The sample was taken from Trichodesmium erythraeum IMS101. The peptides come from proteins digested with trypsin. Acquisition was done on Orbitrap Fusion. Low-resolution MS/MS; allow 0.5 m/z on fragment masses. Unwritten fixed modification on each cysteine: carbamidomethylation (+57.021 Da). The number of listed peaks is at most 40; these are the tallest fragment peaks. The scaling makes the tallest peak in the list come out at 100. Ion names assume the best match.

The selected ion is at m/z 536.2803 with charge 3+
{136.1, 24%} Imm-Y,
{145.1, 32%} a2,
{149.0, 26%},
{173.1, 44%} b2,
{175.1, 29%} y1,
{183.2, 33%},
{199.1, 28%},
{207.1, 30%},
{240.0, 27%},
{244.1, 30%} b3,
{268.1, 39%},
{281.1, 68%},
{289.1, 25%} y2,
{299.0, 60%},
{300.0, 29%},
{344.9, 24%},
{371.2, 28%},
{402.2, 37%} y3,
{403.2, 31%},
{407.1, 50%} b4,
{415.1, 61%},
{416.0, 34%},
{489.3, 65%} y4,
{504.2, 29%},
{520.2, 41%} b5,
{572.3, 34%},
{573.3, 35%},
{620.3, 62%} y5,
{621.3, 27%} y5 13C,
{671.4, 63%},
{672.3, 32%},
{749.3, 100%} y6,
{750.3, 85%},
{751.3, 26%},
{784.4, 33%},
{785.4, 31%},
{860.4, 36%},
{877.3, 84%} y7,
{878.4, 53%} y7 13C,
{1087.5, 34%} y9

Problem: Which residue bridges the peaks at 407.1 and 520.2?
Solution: A residue mass of 113.1, that of leucine or isoleucine (L/I), matches the observed gap of 113.1.

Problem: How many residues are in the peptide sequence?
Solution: 14 residues long.

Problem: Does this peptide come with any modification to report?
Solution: None to report.

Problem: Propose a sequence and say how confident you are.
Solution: TAAYIPIQEMSINR (99%)

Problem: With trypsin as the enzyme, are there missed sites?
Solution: None present.

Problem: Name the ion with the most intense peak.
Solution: It is y6 at m/z 749.3: the last 6 residues (EMSINR), charge 1+.

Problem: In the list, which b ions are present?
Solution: b2, b3, b4 and b5.

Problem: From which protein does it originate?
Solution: SSU ribosomal protein S1P (Tery_4663, Q10VU3), residues 55 to 68.